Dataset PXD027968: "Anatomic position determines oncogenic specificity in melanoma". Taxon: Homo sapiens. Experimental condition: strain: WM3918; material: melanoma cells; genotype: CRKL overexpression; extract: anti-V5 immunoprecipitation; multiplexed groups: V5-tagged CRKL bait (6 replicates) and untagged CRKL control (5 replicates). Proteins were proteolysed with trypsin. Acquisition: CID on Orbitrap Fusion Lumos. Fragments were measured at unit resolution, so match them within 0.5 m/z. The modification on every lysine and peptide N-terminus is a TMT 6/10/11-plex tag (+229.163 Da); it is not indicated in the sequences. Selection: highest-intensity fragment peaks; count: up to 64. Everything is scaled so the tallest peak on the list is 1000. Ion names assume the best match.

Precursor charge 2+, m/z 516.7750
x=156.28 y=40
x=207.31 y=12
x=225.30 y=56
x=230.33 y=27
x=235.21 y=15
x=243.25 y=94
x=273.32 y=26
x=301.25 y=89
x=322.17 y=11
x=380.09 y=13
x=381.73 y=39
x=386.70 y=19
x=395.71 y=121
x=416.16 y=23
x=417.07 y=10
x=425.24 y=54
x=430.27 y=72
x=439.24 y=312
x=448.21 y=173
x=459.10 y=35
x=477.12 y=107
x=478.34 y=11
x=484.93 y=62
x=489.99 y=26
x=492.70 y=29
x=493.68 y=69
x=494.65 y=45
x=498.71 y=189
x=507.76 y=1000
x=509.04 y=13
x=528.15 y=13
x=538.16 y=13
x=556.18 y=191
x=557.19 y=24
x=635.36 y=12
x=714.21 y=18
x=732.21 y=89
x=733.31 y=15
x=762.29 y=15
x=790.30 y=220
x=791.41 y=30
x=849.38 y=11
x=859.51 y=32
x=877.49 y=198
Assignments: 156.28 = y1 +H, 243.25 = y2 +S, 477.12 = y4 +PH, 732.21 = y7 +PGT, 301.25 = b1 +A, 556.18 = b4 +PGT, 790.30 = b6 +PH, 395.71 = b6++, 877.49 = b7 +S, 439.24 = b7++, 459.10 = y4-H2O, 859.51 = b7-H2O, 273.32 = a1, 507.76 = precursor-H2O++, 557.19 = b4 iso1, 733.31 = y7 iso1, 791.41 = b6 iso1
ID: APGTPHSH
Confidence: 99%
Runners-up: none
PTMs: only the fixed ones
Theoretical neutral mass: 1031.5351 Da
Intensity explained: 71%
Bonds covered: 4 of 7
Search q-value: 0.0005
Species: Homo sapiens
Precursor neutral mass: 1031.535 Da
Residues the ladder does not order: P2-T4, P5-H6